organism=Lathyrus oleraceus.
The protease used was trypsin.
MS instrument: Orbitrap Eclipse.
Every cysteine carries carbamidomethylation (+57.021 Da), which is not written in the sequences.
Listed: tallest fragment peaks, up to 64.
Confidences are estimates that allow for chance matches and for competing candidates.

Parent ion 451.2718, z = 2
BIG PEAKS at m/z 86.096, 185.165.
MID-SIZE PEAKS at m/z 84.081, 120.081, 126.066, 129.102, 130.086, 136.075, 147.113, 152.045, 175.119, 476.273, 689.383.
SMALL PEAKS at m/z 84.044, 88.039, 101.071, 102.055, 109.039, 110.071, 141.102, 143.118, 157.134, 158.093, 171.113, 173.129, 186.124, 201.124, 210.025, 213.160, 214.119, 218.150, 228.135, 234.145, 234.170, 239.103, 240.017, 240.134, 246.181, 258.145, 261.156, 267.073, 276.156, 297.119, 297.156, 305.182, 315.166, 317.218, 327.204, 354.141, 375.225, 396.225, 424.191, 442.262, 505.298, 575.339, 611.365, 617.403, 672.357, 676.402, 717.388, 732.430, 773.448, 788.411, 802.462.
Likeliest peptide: VINVTVEK, near certain, 99%
Modified residues: none; Formula: C40H72N10O13; Precursor mass error: +1.1 ppm; Cleavages seen: 7 of 7; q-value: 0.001; Taxon: Pisum sativum
Explained peaks: 147.113 = y(1) | 276.156 = y(2) | 375.225 = y(3) | 476.273 = y(4) | 575.339 = y(5) | 689.383 = y(6) | 802.462 = y(7) | 213.160 = b(2) | 327.204 = b(3) | 129.102 = y(1)-H2O | 130.086 = y(1)-NH3 | 258.145 = y(2)-H2O | 672.357 = y(6)-NH3 | 185.165 = a(2) | 442.262 = precursor-H2O^2+ | 173.129 = int VT-CO | 186.124 = int NV-CO | 201.124 = int VT | 214.119 = int NV | 228.135 = int IN | 297.156 = int NVT-H2O | 315.166 = int NVT | 84.044 = Imm-E-H2O | 84.081 = Imm-K-NH3 | 86.096 = Imm-L/I | 102.055 = Imm-E